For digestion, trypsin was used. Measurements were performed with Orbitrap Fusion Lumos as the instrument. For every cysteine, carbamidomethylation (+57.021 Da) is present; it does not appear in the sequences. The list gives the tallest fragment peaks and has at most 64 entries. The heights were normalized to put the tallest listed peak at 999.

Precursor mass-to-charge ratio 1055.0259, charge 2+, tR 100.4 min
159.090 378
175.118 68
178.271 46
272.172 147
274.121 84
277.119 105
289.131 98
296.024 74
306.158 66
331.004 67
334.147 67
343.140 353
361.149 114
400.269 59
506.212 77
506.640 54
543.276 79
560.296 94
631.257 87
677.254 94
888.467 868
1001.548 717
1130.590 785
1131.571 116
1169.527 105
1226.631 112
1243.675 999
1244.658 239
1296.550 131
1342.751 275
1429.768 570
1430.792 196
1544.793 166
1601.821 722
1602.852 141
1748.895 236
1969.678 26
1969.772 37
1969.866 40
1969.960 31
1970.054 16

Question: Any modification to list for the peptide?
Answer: No modification to report.

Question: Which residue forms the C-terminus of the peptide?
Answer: Arginine, R.

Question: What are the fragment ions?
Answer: 175.12 [y1], 272.17 [y2], 400.27 [y3], 560.30 [y4], 888.47 [y8], 1001.55 [y9], 1130.59 [y10], 1243.68 [y11], 1342.75 [y12], 1429.77 [y13], 1544.79 [y14], 1601.82 [y15], 1748.90 [y16], 361.15 [b3], 543.28 [y4-NH3], 1226.63 [y11-NH3], 343.14 [b3-H2O], 274.12 [int. IC], 289.13 [int. CK], 159.09 [W immonium]

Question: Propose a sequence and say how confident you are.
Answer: SSWFGDSVIELGSAICKPR, probability 0.99

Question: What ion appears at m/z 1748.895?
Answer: The ion y16 gives the peak at m/z 1748.895; it corresponds to the last 16 residues (FGDSVIELGSAICKPR), charge 1+.

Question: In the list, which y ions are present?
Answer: y1, y2, y3, y4, y8, y9, y10, y11, y12, y13, y14, y15 and y16.

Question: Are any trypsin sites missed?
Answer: The peptide contains none.

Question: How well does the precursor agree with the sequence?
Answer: The calculated value is m/z 1055.0253, and the resulting error is +0.6 ppm.